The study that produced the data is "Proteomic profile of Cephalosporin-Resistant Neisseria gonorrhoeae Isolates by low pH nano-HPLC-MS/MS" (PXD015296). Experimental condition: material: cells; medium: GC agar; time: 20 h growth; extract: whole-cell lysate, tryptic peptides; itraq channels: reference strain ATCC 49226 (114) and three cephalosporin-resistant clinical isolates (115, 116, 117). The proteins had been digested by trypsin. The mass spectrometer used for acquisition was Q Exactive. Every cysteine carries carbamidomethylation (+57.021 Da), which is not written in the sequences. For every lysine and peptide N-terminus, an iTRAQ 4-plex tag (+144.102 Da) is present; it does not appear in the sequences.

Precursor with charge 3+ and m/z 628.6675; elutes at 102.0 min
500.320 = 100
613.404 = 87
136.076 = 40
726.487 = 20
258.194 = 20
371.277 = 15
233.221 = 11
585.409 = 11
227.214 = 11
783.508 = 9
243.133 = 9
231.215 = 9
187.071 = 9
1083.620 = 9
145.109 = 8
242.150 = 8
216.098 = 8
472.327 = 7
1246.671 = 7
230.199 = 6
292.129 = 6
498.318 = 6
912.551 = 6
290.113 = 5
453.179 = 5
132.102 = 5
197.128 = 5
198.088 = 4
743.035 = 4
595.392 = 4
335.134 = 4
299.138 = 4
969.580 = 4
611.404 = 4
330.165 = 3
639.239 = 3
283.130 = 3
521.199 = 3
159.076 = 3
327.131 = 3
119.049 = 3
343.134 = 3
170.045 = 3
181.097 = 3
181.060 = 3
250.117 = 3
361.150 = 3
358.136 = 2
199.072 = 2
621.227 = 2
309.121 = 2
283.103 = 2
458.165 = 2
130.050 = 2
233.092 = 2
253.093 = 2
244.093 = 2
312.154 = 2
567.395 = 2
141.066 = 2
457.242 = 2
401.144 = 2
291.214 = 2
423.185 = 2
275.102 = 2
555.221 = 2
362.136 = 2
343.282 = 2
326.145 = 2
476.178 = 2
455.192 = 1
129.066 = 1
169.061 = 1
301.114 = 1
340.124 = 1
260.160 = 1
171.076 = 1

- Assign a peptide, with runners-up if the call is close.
  LIELIGEGNYYQSQL (prob. 99%)

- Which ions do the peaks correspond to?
  132.102: y1
260.160: y2
258.194: b1
371.277: b2
500.320: b3
613.404: b4
726.487: b5
783.508: b6
912.551: b7
969.580: b8
1083.620: b9
1246.671: b10
242.150: y2-H2O
243.133: y2-NH3
330.165: y3-NH3
457.242: y4-H2O
595.392: b4-H2O
230.199: a1
343.282: a2
472.327: a3
585.409: a4
159.076: GE-CO internal
169.061: GE-H2O internal
187.071: GE internal
198.088: QS-H2O internal
216.098: QS internal
244.093: GEG internal
283.103: EGN-H2O internal
292.129: YQ internal
301.114: EGN internal
335.134: GNY internal
358.136: GEGN internal
455.192: YYQ internal
136.076: imm. Y
145.109: whole tag

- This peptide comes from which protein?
  Bacterial ferritin (bfrA, P0A0R2), residues 140 to 154.

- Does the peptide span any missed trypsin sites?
  The peptide contains none.

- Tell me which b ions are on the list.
  b1, b2, b3, b4, b5, b6, b7, b8, b9 and b10.

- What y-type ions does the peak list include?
  y1 and y2.